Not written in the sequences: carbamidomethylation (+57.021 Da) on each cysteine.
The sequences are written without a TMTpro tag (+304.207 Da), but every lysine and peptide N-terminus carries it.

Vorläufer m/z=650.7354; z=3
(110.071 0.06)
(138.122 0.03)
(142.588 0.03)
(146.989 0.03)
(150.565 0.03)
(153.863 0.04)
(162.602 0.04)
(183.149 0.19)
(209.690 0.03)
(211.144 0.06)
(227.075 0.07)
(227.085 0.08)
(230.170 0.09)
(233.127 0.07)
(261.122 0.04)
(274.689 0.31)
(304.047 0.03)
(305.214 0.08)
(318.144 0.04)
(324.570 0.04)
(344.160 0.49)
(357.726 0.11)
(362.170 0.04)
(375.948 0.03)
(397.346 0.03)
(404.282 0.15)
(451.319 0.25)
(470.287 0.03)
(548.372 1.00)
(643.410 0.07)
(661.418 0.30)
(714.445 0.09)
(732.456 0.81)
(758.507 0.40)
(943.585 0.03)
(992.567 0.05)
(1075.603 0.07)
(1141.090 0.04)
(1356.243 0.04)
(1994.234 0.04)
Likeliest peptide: VLGSAPYTVPLPK - confident, 99%
Modifications: only the fixed ones | Elemental formula: C80[13C]14H154N16[15N]4O23 | Error: -0.2 ppm | Protein match: MICOS complex subunit Mic60 (Immt, Q3KR86) | Location: 89-101 | Neutral mass: 1949.184 Da | Cleavage: one end was not made by the enzyme | Order not fixed by the main ion series: L2-S4, P6-Y7, T8-V9, P10-L11
Peak labels: {"183.149": "PL-CO internal", "211.144": "PL internal", "233.127": "PY-CO internal", "261.122": "PY internal", "274.689": "y2++", "305.214": "intact tag", "344.160": "PYT-H2O internal", "362.170": "PYT internal", "404.282": "b1", "451.319": "y1", "548.372": "y2", "643.410": "b4-H2O", "661.418": "b4", "714.445": "b5-H2O", "732.456": "b5", "758.507": "y4", "992.567": "b7", "1075.603": "b8-H2O"}

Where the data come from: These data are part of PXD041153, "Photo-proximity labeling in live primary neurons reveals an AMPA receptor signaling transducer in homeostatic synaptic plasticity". Sample species: Rattus norvegicus. Experimental condition: material: primary neurons. Enzyme used for proteolysis: trypsin. MS/MS acquired on Orbitrap Exploris 480. Fragments with a clear isotope pattern were recalculated as singly charged ions.